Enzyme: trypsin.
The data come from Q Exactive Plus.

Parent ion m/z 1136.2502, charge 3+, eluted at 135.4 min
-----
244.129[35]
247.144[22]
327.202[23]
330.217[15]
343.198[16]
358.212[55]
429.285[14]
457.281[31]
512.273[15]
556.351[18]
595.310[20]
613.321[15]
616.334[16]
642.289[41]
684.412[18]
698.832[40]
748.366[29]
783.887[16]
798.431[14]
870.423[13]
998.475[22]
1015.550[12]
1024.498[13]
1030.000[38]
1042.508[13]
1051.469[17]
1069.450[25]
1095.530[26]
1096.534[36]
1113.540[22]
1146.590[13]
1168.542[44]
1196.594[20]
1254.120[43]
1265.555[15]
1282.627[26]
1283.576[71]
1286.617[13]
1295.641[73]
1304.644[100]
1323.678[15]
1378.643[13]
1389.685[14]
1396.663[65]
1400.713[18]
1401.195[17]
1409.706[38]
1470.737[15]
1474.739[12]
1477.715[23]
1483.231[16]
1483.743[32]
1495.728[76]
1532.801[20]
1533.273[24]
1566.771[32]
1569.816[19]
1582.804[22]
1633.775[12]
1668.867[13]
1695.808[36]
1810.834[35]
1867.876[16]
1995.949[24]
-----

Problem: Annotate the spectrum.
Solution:
244.129  y2 +QP
343.198  y3 +V
1015.550  y9
1582.804  y30 2+
1168.542  b11
1283.576  b12 +D
642.289  b12 2+
1396.663  b13 +I
698.832  b13 2+
1495.728  b14 +V
748.366  b14 2+
1566.771  b15 +A
783.887  b15 2+
1695.808  b16 +E
1810.834  b17 +D
1867.876  b18 +G
1995.949  b19 +K
998.475  b19 2+
1096.534  b21 2+ +PV
1196.594  b23 2+ +SL
1254.120  b24 2+ +D
1304.644  b25 2+ +T
1409.706  b27 2+ +PL
1483.231  b28 2+ +F
1051.469  b10-H2O
1265.555  b12-H2O
1378.643  b13-H2O
1477.715  b14-H2O
1295.641  b25-H2O 2+
1400.713  b27-H2O 2+
1401.195  b27-NH3 2+
247.144  int. FV
327.202  int. VVQ
358.212  int. PLF
457.281  int. PLFV
512.273  int. PVSLD
556.351  int. PLFVV
613.321  int. PVSLDT
684.412  int. PLFVVQ
1483.743  b28 2+ M+1

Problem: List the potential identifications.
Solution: EIESDHTGTVVDIVAEDGKPVSLDTPLFVVQP
Certainty: confident

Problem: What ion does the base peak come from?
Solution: It is b25 2+ at m/z 1304.644: the first 25 residues (EIESDHTGTVVDIVAEDGKPVSLDT), charge 2+.

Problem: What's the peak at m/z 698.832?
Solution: The ion at m/z 698.832 is b13 2+, corresponding to the first 13 residues (EIESDHTGTVVDI), charge 2+.

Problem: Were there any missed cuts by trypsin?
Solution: Missed cleavages: none.

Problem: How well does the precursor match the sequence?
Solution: The m/z should be 1136.2470 in theory, so the error is +2.8 ppm.